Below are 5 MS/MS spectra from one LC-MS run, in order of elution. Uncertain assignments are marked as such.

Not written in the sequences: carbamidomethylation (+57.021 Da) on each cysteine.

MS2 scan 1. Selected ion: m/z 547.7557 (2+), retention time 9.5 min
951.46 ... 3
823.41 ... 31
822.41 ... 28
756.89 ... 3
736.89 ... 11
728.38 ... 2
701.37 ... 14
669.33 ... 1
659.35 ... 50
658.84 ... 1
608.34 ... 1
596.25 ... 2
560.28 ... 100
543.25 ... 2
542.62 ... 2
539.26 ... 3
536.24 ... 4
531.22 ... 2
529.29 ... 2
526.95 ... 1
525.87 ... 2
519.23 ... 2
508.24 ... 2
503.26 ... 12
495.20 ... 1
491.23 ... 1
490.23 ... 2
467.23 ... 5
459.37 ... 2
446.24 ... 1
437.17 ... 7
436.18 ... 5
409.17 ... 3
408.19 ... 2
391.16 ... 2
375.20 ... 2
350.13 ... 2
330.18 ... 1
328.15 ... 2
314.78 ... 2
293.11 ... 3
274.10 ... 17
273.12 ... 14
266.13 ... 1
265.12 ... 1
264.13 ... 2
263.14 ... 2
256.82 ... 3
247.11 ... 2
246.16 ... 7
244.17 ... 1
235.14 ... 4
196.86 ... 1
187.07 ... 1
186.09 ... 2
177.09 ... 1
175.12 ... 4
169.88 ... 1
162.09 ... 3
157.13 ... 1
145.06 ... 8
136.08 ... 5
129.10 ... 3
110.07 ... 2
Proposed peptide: unknown

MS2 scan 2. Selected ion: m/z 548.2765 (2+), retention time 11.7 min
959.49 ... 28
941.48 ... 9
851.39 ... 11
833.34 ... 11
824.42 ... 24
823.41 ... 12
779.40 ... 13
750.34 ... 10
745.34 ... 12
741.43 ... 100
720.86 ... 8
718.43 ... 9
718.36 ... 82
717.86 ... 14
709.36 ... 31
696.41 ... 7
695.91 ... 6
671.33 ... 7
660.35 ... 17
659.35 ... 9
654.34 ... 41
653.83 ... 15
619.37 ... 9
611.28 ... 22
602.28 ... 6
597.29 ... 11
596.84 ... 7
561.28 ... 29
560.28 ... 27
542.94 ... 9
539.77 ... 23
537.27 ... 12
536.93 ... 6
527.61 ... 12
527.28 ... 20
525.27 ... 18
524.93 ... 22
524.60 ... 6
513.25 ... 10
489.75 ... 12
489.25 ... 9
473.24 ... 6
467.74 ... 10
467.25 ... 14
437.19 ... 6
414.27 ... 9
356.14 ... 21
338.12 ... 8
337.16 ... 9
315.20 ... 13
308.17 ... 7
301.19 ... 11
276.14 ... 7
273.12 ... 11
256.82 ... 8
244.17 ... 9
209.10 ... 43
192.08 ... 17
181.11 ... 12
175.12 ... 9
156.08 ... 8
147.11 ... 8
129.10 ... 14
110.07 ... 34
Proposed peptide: no peptide assigned

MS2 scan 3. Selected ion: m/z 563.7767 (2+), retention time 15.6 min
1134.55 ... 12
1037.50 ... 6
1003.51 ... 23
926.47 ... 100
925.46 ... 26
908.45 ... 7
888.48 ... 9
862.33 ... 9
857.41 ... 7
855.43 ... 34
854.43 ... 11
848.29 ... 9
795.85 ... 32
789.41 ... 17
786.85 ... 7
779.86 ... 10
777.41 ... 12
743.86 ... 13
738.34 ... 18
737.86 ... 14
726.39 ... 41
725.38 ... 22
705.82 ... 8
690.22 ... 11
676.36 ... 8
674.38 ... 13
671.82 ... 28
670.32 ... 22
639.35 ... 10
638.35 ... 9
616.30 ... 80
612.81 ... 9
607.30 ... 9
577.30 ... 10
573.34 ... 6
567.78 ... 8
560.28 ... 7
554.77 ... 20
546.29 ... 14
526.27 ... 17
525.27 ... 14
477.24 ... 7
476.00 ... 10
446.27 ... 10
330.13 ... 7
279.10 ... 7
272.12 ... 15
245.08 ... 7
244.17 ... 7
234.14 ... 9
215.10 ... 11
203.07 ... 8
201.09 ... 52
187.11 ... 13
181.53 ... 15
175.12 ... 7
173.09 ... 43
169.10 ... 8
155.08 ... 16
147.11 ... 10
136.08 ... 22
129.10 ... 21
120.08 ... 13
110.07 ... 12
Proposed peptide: unknown
A peptide near this m/z would explain some peaks: AEAESLYQSK [z=2] - y(1) 147.11, b(2) 201.09, y(2) 234.14, b(3) 272.12, y(4) 525.27, y(5) 638.35, y(6) 725.38, y(7) 854.43, y(8) 925.46

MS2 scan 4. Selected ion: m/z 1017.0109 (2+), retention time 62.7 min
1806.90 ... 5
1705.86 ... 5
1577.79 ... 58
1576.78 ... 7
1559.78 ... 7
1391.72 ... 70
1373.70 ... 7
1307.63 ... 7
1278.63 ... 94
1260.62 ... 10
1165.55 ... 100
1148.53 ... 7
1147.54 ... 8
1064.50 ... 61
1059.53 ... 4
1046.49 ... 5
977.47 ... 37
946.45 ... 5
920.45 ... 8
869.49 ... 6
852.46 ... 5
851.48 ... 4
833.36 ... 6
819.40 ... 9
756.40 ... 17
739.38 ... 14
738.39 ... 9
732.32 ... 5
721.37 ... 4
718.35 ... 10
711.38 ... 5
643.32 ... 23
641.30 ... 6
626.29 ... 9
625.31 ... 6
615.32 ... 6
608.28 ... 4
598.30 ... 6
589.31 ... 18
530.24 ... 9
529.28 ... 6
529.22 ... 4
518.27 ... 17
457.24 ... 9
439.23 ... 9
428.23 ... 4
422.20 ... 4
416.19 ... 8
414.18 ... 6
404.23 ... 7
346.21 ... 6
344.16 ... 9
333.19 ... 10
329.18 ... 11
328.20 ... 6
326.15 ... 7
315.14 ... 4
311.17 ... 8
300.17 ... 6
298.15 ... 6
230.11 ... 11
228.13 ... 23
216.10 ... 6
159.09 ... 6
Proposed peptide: unidentified
A peptide near this m/z would explain some peaks: INTQWLLTSGTTEANAWK [z=2] - b(2) 228.13, b(3) 329.18, y(2) 333.19, y(3) 404.23, b(4) 457.24, y(4) 518.27, y(5) 589.31, b(5) 643.32, y(6) 718.35, b(6) 756.40, y(7) 819.40, b(7) 869.49, y(8) 920.45, y(9) 977.47, y(10) 1064.50, y(11) 1165.55, y(12) 1278.63, y(13) 1391.72, y(14) 1577.79, y(15) 1705.86, y(16) 1806.90

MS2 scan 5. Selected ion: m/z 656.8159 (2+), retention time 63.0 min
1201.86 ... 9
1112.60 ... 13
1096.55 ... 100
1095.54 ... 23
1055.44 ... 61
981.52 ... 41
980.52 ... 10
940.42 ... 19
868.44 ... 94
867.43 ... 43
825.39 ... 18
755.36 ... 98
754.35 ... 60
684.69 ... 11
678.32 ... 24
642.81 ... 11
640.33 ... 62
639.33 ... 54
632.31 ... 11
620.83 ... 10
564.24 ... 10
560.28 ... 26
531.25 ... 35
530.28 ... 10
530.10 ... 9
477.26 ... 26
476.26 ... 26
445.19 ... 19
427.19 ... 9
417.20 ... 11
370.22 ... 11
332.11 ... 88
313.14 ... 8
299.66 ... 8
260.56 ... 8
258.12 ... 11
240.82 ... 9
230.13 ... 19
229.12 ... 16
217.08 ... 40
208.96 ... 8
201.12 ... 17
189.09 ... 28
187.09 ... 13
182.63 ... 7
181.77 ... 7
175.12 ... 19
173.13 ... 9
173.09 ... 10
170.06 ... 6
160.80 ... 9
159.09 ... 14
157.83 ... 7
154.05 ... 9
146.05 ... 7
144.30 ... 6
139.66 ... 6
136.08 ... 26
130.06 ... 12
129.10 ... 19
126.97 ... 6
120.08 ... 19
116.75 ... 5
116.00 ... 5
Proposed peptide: unknown
A peptide near this m/z would explain some peaks: SEDLLDYGPFR [z=2] - y(1) 175.12, b(2) 217.08, b(3) 332.11, b(4) 445.19, y(4) 476.26, y(5) 639.33, y(6) 754.35, y(7) 867.43, y(8) 980.52, y(9) 1095.54

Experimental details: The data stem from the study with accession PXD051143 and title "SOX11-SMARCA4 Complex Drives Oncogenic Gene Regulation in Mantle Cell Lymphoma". Derived from Homo sapiens. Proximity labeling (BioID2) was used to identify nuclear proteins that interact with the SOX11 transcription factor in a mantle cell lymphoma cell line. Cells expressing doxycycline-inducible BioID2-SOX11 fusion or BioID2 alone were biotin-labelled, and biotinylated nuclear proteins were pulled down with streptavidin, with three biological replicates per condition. Recorded for this sample: strain: JVM2; material: nuclear protein extract; genotype: BioID2 only (control); treatment: doxycycline 0.1 ug/mL and biotin 50 uM; time: 24 h; extract: streptavidin pull-down of biotinylated proteins. Cleavage enzyme: trypsin. The mass spectrometer used was Orbitrap Fusion Lumos, with HCD as the fragmentation method.